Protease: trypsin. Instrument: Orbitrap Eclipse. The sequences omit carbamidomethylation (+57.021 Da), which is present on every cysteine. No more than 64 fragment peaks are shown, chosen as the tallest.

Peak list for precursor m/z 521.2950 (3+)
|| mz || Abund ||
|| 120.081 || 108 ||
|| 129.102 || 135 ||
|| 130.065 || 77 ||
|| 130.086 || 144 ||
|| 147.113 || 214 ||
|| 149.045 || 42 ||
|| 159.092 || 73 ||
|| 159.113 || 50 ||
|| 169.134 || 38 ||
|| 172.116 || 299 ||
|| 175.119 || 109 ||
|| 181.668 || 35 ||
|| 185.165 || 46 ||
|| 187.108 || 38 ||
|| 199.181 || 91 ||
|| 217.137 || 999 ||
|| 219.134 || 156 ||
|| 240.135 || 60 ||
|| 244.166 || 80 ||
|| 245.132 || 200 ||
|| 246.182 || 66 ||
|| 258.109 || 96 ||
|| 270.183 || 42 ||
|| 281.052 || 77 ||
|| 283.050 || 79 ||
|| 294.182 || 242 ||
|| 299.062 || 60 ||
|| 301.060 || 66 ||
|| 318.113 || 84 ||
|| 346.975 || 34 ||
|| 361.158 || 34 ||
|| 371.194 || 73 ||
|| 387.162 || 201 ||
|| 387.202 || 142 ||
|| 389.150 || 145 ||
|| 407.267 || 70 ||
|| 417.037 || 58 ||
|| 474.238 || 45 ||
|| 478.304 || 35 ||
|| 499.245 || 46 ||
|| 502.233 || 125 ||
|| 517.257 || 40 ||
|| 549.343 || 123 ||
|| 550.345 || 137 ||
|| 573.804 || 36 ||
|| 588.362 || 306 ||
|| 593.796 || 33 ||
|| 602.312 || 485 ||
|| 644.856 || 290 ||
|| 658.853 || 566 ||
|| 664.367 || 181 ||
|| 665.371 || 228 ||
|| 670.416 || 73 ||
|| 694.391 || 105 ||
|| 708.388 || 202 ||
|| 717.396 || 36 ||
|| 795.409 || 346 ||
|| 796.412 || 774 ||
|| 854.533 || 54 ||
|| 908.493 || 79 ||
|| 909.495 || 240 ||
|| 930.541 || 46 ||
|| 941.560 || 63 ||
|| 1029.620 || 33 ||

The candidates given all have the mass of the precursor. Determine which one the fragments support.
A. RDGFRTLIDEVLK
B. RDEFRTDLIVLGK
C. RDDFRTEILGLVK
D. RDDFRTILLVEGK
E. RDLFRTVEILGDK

C; RDDFRTEILGLVK. Matched b and y ions by option: 4 for A, 5 for B, 9 for C, 4 for D and 2 for E.

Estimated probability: 0.99
Annotated peaks: 147.113 [y1], 246.182 [y2], 588.362 [y10 2+], 387.162 [b3], 517.257 [b8 2+], 573.804 [b9 2+], 602.312 [b10 2+], 658.853 [b11 2+], 708.388 [b12 2+], 129.102 [y1-H2O], 130.086 [y1-NH3], 854.533 [y8-H2O], 694.391 [y12-H2O 2+], 593.796 [b10-NH3 2+], 270.183 [int. GLV], 387.202 [int. RTE], 120.081 [immonium F]
Probably mixed in: MLMDAAIFK/2 at m/z 520.27, with 245.132 [b2], 294.182 [y2], 407.267 [y3], 478.304 [y4], 549.343 [y5], 664.367 [y6], 795.409 [y7], 908.493 [y8]